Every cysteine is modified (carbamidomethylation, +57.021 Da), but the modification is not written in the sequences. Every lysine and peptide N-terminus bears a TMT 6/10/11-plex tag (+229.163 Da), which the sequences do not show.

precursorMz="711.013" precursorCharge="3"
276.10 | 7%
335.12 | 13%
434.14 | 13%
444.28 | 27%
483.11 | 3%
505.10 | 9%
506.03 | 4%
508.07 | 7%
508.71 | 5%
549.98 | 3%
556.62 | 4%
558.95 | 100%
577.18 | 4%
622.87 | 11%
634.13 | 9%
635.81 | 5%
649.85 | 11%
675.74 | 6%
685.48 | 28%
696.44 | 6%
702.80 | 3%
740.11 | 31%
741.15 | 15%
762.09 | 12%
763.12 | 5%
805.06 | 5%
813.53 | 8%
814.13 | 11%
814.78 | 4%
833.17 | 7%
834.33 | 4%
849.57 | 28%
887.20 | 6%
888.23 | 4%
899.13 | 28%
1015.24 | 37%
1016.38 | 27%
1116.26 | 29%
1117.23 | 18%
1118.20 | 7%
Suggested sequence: AEFYFQPWAQEAVCR, probability 0.99
Calculated mass: 2130.0196 Da | Explained intensity: 89% | Cleavages seen: 11 of 14 | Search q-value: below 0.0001 | Protein's organism: Mus musculus | Order not shown by the fragments: A1-F3, C14-R15
What each peak is: y2 at 335.12 | y3 at 434.14 | y4 at 505.10 | y5 at 634.13 | y6 at 762.09 | y7 at 833.17 | y9 at 1116.26 | y9++ at 558.95 | y10++ at 622.87 | y11++ at 696.44 | b3 at 577.18 | b4 at 740.11 | b5 at 887.20 | b5++ at 444.28 | b6 at 1015.24 | b7++ at 556.62 | b8++ at 649.85 | b9++ at 685.48 | b11++ at 814.13 | b12++ at 849.57 | b13++ at 899.13 | y4 iso1 at 506.03 | b4 iso1 at 741.15 | y6 iso1 at 763.12 | y7 iso1 at 834.33 | b5 iso1 at 888.23 | b6 iso1 at 1016.38 | y9 iso1 at 1117.23

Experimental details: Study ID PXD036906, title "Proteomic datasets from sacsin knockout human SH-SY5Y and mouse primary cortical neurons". Material from Mus musculus was analysed. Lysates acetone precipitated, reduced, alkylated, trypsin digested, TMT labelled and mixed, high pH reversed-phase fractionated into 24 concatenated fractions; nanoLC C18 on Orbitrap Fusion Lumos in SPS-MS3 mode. Digestion enzyme: trypsin. Fragmentation method: CID. Low-resolution MS/MS; allow 0.5 m/z on fragment masses.